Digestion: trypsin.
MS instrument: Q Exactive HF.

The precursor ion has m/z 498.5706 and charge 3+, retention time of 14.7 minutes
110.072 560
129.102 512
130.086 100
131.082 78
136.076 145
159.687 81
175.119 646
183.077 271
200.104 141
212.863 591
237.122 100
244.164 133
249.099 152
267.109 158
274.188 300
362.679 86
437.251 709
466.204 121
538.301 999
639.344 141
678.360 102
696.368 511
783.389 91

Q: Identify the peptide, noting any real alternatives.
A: AQEHSGTSGTTYVR, probability 0.99

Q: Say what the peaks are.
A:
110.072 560 immonium H
129.102 512 ?
130.086 100 ?
131.082 78 ?
136.076 145 immonium Y
159.687 81 ?
175.119 646 y1
183.077 271 b2-NH3
200.104 141 b2
212.863 591 ?
237.122 100 ?
244.164 133 ?
249.099 152 EH-H2O internal
267.109 158 EH internal
274.188 300 y2
362.679 86 ?
437.251 709 y3
466.204 121 b4
538.301 999 y4
639.344 141 y5
678.360 102 y6-H2O
696.368 511 y6
783.389 91 y7

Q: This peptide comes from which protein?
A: Uncharacterized protein (DPMN_161497, A0A9D4ET55), residues 87 to 100; the same sequence is also encoded elsewhere (other genes: 1).

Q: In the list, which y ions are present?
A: y1, y2, y3, y4, y5, y6 and y7.

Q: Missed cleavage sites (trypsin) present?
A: The peptide contains none.

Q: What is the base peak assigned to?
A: m/z 538.301 is due to y4, that is, the last 4 residues (TYVR), charge 1+.